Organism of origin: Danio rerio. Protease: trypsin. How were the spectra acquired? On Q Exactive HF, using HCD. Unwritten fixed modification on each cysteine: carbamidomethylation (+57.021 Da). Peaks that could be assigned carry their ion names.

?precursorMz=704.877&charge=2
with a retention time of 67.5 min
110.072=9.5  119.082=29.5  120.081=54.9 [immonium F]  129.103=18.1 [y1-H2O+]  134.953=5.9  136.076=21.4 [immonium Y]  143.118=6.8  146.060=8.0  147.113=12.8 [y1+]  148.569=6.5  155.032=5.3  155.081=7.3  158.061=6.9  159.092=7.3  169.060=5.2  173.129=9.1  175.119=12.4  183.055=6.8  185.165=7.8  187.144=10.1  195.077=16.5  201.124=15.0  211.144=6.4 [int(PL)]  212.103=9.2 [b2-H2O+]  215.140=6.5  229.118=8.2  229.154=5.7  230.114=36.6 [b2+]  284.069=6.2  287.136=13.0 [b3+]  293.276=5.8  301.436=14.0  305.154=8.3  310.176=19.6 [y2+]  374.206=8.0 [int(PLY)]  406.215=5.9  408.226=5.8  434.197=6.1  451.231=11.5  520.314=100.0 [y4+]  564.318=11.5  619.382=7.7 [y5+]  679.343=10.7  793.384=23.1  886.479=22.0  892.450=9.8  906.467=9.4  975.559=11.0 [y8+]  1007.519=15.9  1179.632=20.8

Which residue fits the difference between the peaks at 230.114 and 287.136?
Gap: 57.022 | Match: glycine (G) | Residue mass: 57.021

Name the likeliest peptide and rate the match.
TQGFNELVPLYK [0.99]

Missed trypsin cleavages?
Missed cleavages: none.

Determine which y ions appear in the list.
y1, y2, y4, y5 and y8.

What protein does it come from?
Aminopeptidase (erap1b, A0A8M1PE71), residues 691 to 702.

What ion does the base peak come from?
The ion y4+ accounts for m/z 520.314: the last 4 residues (PLYK), charge 1+.